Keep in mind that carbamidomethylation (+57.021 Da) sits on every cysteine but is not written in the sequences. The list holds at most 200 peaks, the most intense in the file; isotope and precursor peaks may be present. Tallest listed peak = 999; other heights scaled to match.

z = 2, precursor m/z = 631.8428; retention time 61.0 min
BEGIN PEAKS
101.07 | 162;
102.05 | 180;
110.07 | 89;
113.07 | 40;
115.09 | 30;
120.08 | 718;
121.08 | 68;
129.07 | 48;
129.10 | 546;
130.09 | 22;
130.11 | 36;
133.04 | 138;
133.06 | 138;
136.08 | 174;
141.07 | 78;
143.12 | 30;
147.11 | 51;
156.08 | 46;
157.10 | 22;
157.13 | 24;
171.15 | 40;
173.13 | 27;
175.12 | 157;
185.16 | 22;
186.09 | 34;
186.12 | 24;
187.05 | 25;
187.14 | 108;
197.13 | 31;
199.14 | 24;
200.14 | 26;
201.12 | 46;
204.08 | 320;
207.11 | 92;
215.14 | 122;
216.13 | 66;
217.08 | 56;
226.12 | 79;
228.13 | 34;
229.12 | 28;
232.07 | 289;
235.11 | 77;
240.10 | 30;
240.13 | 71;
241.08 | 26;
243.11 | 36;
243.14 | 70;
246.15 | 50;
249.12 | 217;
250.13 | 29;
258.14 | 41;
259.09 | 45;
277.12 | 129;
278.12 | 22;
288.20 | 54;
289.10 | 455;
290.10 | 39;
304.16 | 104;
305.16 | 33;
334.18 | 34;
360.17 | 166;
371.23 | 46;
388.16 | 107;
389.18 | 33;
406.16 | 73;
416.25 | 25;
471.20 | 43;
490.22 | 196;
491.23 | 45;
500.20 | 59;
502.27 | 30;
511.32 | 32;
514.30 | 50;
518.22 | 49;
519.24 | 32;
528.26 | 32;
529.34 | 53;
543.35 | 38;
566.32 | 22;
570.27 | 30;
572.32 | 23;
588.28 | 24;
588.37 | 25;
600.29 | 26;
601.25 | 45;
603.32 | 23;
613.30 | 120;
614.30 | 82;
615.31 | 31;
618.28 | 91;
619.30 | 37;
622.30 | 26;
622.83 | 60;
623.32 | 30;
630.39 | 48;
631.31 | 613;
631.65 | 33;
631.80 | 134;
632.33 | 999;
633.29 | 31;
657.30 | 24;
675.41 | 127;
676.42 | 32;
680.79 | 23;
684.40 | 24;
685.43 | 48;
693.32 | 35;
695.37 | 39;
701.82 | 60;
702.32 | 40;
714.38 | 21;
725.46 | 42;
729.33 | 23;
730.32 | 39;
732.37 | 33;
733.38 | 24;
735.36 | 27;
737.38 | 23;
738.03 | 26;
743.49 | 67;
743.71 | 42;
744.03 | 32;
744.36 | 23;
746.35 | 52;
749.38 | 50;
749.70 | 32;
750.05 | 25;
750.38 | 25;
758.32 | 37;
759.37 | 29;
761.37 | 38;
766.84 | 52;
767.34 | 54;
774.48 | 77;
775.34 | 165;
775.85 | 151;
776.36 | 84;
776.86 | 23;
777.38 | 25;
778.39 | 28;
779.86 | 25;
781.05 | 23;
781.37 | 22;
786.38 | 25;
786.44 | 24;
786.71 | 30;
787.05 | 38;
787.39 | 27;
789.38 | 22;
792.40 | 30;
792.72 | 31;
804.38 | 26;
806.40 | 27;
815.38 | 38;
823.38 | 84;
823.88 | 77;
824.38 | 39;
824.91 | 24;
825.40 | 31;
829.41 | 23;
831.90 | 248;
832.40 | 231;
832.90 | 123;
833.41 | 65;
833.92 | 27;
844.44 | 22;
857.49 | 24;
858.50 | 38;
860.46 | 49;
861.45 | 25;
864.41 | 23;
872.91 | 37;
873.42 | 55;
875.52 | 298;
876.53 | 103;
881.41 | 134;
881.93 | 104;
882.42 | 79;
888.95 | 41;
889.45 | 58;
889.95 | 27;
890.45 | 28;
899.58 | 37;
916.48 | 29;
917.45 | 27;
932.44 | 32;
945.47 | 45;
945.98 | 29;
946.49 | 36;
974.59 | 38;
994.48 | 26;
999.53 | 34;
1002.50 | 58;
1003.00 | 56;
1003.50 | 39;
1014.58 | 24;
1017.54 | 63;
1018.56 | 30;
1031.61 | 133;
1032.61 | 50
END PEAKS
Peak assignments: 133.04 = a1, 133.06 = y1, 204.08 = a2, 228.13 = y2-H2O, 229.12 = y2-NH3, 232.07 = b2, 240.13 = internal GVT-H2O, 246.15 = y2, 258.14 = internal GVT, 289.10 = b3, 290.10 = b3 isotope, 360.17 = a4, 388.16 = b4, 416.25 = internal TVSK, 471.20 = b5-H2O, 570.27 = b6-H2O, 588.28 = b6, 588.37 = y5, 622.83 = precursor-H2O 2+, 623.32 = precursor-NH3 2+, 657.30 = b7-H2O, 675.41 = y6, 676.42 = y6 isotope, 774.48 = y7, 786.38 = b8-NH3, 858.50 = y8-NH3, 875.52 = y8, 876.53 = y8 isotope, 916.48 = b9, 974.59 = y9, 999.53 = b10-H2O, 1014.58 = y10-NH3, 1017.54 = b10, 1018.56 = b10 isotope, 1031.61 = y10, 1032.61 = y10 isotope
Candidate: CAGVTVSKLTLN - 99%
Monoisotopic mass: 1261.6700 Da; Cleavages seen: 9 of 11; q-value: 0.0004; Observed mass: 1261.671 Da; Peptide ends: one end was not made by the enzyme

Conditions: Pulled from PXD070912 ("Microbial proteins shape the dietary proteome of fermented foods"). Recorded for this sample: material: tempeh; extract: SDS lysate, S-Trap tryptic peptides. Cleaved with trypsin. Spectra were acquired by HCD fragmentation; the instrument was Orbitrap Exploris 480.